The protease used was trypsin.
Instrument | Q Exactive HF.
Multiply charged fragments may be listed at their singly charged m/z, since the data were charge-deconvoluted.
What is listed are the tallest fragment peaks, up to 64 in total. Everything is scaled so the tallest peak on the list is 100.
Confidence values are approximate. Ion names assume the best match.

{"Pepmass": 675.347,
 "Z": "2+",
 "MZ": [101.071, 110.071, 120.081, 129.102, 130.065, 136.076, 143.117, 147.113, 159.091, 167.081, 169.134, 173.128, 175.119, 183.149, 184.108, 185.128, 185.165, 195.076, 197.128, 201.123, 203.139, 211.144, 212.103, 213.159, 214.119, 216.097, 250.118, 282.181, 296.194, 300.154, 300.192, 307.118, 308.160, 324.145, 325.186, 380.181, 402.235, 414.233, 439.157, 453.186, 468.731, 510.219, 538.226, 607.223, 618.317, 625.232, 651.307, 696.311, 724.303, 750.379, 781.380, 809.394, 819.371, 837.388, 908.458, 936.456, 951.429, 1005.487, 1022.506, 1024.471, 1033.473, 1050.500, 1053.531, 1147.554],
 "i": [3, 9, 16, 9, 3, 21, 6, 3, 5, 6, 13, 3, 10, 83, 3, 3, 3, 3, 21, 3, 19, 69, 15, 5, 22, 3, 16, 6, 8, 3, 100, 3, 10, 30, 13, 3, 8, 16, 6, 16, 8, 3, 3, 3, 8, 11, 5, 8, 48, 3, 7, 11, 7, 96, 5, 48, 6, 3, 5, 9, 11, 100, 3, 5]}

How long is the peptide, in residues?
12 amino acid residues.

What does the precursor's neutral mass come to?
Mass (neutral) 1348.679 Da, computed as (m/z − 1.00728) × 2.

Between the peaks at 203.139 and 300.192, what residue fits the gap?
Peak-to-peak difference 97.053; matches proline (P), residue mass 97.053.

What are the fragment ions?
1050.50 (b9), 300.19 (y3), 837.39 (b7), 183.15 (int. PL-CO), 211.14 (int. PL), 936.46 (b8), 724.30 (b6), 324.15 (b2), 214.12 (int. VN), 203.14 (y2), 453.19 (b3), 414.23 (y4), 212.10 (int. NP), 325.19 (int. NPL), 809.39 (a7), 625.23 (b5), 1033.47 (b9-NH3), 110.07 (imm(H)), 468.73 (b8²⁺), 696.31 (a6), 819.37 (b7-H2O), 282.18 (y3-H2O), 439.16 (int. HEGD), 1022.51 (a9), 908.46 (a8), 159.09 (imm(W)), 213.16 (int. VL), 1147.55 (b10), 185.13 (y2-H2O), 607.22 (b5-H2O), 184.11 (int. NP-CO), 185.17 (int. VL-CO)

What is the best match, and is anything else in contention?
* WHEGDVLVNPLA (prob. 99%)

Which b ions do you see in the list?
b2, b3, b5, b6, b7, b8, b9 and b10.

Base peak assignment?
m/z 1050.500 is due to b9, that is, the first 9 residues (WHEGDVLVN), charge 1+.

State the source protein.
D-isomer specific 2-hydroxyacid dehydrogenase NAD-binding domain-containing protein (VDGE_06177, A0A444RPI6), residues 351 to 362 (shared; other genes: 1).